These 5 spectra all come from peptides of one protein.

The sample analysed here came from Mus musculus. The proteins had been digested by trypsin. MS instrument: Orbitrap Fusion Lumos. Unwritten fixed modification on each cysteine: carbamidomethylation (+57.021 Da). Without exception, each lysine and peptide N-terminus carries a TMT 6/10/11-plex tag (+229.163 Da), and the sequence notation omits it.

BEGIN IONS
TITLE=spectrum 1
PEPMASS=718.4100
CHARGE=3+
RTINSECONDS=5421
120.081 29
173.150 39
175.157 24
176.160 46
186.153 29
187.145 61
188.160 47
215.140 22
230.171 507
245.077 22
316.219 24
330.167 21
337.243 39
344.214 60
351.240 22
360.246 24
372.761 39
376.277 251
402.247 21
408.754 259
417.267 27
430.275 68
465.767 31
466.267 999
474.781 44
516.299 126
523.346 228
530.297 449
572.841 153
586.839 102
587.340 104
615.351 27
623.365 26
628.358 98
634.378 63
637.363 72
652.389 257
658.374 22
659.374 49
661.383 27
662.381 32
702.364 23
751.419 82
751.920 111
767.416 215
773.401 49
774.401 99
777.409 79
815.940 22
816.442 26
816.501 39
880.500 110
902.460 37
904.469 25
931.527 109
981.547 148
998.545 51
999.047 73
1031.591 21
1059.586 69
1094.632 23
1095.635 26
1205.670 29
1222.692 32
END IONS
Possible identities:
1. NKDDQITLDEFK, confident, 99%
Peaks accounted for: b4²⁺ (466.267); intact tag (230.171); b5²⁺ (530.297); b3²⁺ (408.754); y3 (652.389); y1 (376.277); y2 (523.346); y4 (767.416); y6 (981.547); b9²⁺+i (751.920); y5 (880.500); b4 (931.527); b6²⁺+i (587.340); b6²⁺ (586.839); b7-H2O²⁺ (628.358); b9²⁺ (751.419); b7²⁺ (637.363); b5 (1059.586); y3-H2O (634.378); internal IT-CO (187.145); b1 (344.214); b3 (816.501); y8 (1222.692); y8-NH3 (1205.670); immonium F (120.081); b10²⁺+i (816.442); y7+i (1095.635); a1 (316.219); y7 (1094.632); b10²⁺ (815.940); b2²⁺ (351.240); internal IT (215.140); internal DE (245.077); a5 (1031.591); internal TLD (330.167)

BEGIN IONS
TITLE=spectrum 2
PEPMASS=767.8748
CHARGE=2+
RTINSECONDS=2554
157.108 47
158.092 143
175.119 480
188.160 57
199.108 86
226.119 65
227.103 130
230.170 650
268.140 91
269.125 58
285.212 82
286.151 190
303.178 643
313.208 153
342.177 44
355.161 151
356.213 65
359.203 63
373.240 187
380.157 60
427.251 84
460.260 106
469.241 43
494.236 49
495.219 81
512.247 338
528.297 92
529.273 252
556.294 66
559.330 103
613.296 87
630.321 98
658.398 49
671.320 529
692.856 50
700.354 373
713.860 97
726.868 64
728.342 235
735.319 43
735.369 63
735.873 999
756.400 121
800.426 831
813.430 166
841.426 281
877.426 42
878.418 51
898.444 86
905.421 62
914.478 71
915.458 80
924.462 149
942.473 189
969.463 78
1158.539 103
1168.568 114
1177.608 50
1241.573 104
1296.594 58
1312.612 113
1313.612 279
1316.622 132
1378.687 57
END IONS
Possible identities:
1. M[+15.9949]NEDGLTPEQR, confident, 99%
Peaks accounted for: p-CH4SO²⁺ (735.873); y7 (800.426); intact tag (230.170); y2 (303.178); b4-CH4SO (671.320); y1 (175.119); y4-NH3 (512.247); b6-CH4SO (841.426); y4 (529.273); b5-CH4SO (728.342); y2-NH3 (286.151); b7-CH4SO (942.473); internal PEQ (355.161); y1-NH3 (158.092); b9-CH4SO (1168.568); y10 (1158.539); y5 (630.321); y5-NH3 (613.296); b2-CH4SO (427.251); y8 (915.458); b3-CH4SO (556.294); b6 (905.421); y1-H2O (157.108); b4 (735.319); a6 (877.426)
Probably mixed in: ETVVTSTTEPSR (2+), giving y3 (359.203); b2 (460.260); b3 (559.330); b4 (658.398); y8 (878.418); b9 (1177.608)

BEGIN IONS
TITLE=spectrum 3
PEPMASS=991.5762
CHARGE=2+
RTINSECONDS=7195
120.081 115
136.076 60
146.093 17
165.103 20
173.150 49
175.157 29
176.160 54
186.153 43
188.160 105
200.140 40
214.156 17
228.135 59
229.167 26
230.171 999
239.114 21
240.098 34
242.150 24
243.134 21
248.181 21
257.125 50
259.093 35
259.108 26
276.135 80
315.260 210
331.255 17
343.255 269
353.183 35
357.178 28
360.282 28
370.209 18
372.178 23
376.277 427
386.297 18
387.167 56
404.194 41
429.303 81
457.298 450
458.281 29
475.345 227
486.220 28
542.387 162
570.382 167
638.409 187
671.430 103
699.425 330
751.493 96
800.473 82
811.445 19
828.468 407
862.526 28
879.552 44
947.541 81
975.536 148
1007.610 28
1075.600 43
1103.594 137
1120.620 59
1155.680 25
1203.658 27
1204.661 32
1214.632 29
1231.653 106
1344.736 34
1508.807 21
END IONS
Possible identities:
1. LNLEEFQQLYVK, confident, 99%
Peaks accounted for: intact tag (230.171); b2 (457.298); y1 (376.277); b5 (828.468); b4 (699.425); b1 (343.255); y2 (475.345); a1 (315.260); y3 (638.409); b3 (570.382); a3 (542.387); b6 (975.536); b7 (1103.594); immonium F (120.081); b8 (1231.653); a4 (671.430); y4 (751.493); a5 (800.473); a2 (429.303); a6 (947.541); internal FQ (276.135); immonium Y (136.076); internal NL (228.135); internal QQ (257.125); y5 (879.552); a7 (1075.600); internal FQQ (404.194); internal NL-CO (200.140); internal EE (259.093); b9 (1344.736); a8+i (1204.661); b8-NH3 (1214.632); y5-NH3 (862.526); internal NLE (357.178); internal NLEE (486.220); y6 (1007.610); a8 (1203.658); internal QL (242.150); internal LEE (372.178); internal LE (243.134); b5-NH3 (811.445); internal QQL (370.209); internal QL-CO (214.156)

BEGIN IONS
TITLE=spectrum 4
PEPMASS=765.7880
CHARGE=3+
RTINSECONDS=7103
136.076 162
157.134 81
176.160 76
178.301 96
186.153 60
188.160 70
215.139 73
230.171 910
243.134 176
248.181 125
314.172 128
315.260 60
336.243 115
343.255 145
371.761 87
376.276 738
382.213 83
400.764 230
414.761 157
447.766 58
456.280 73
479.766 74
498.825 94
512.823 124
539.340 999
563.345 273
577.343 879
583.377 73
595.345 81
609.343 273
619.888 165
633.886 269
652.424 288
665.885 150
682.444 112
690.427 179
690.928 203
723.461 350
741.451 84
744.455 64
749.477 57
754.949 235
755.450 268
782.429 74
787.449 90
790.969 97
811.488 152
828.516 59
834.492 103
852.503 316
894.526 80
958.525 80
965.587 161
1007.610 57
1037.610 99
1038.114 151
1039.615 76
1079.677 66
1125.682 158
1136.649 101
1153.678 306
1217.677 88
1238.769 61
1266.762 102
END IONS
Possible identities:
1. ITRVEM[+15.9949]LEIIEAIYK, confident, 99%
Peaks accounted for: y2 (539.340); intact tag (230.171); y1 (376.276); y4 (723.461); y5 (852.503); b8-CH4SO (1153.678); y3 (652.424); b8²⁺ (609.343); internal LE (243.134); immonium Y (136.076); y6 (965.587); b5²⁺ (414.761); b5-NH3 (811.488); b9²⁺ (665.885); b1 (343.255); internal IEA (314.172); b4-NH3 (682.444); y5-H2O (834.492); b9-CH4SO (1266.762); b8 (1217.677); b6-NH3 (958.525); b6-NH3²⁺ (479.766); b3-NH3 (583.377); internal LE-CO (215.139); p-CH4SO³⁺ (744.455); a1 (315.260); b5 (828.516)

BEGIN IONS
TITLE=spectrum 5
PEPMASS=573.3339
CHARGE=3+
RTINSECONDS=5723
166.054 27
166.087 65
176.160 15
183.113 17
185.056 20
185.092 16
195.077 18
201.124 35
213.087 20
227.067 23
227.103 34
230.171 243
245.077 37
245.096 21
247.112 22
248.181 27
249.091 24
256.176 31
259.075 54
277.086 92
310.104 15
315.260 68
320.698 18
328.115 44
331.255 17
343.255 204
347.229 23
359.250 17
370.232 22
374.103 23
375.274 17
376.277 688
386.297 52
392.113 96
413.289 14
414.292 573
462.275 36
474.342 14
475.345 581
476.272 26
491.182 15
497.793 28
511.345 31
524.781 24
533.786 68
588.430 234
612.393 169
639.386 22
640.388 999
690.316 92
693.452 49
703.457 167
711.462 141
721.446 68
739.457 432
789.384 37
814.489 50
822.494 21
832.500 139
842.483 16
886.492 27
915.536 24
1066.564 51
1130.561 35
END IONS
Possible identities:
1. LAPEVM[+15.9949]EDLVK, confident, 99%
Peaks accounted for: b4 (640.388); y1 (376.277); y2 (475.345); b2 (414.292); b5 (739.457); intact tag (230.171); y3 (588.430); b1 (343.255); a4 (612.393); y4 (703.457); a5 (711.462); y5 (832.500); internal M[+15.9949]ED (392.113); internal M[+15.9949]E (277.086); b5-H2O (721.446); a1 (315.260); internal M[+15.9949]E-H2O (259.075); a2 (386.297); b8-CH4SO (1066.564); y5-H2O (814.489); internal ED (245.077); b8 (1130.561); internal PE (227.103); b3 (511.345); b6 (886.492); y6-CH4SO (915.536); internal M[+15.9949]E-CO (249.091); internal M[+15.9949]ED-H2O (374.103); internal ED-H2O (227.067); internal VM[+15.9949] (247.112); b6-CH4SO (822.494); y1-NH3 (359.250); internal VM[+15.9949]ED (491.182)

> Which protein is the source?
Visinin-like protein 1 (Vsnl1, P62761).

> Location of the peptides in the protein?
LAPEVMEDLVK (8-18), LNLEEFQQLYVK (43-54), ITRVEMLEIIEAIYK (116-130), MNEDGLTPEQR (140-150), NKDDQITLDEFK (161-172).

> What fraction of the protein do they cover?
Out of 191 residues, 61; that is 32%.